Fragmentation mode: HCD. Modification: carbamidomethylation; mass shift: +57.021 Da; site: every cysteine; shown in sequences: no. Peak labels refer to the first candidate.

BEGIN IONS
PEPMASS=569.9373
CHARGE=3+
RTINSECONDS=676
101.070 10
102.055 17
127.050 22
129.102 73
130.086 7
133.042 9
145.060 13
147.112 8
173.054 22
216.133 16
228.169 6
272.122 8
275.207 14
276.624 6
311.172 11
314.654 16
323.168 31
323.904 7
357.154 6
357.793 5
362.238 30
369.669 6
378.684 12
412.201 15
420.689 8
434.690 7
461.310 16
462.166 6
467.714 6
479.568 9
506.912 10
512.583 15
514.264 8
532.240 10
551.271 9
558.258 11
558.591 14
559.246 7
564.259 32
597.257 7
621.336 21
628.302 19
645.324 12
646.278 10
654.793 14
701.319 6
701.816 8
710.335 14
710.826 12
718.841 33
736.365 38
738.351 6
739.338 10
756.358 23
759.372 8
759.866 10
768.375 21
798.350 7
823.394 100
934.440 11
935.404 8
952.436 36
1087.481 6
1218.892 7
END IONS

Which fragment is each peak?
147.112 = y1+ +K, 275.207 = y2+ +K, 362.238 = y3+ +S, 461.310 = y4+ +V, 621.336 = y5+ +C, 311.172 = y5++, 736.365 = y6+ +D, 823.394 = y7+ +S, 412.201 = y7++, 952.436 = y8+ +E, 654.793 = y11++ +NNQ, 718.841 = y12++ +K, 768.375 = y13++ +V, 512.583 = y13+++, 173.054 = b2+ +GD, 272.122 = b3+ +V, 514.264 = b5+ +KN, 628.302 = b6+ +N, 314.654 = b6++, 756.358 = b7+ +Q, 378.684 = b7++, 129.102 = y1-H2O+, 130.086 = y1-NH3+, 935.404 = y8-NH3+, 467.714 = y8-H2O++, 532.240 = y9-NH3++, 646.278 = y11-NH3++, 710.335 = y12-NH3++, 759.372 = y13-H2O++, 759.866 = y13-NH3++, 738.351 = b7-H2O+, 739.338 = b7-NH3+, 434.690 = b8-NH3++, 145.060 = a2+, 564.259 = precursor-NH3+++, 216.133 = internal SK, 228.169 = internal VK, 462.166 = internal SDCV, 101.070 = imm Q, 102.055 = imm E, 133.042 = imm C(cam)

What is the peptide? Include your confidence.
1. GDVKNNQESDCVSKK, probability 0.99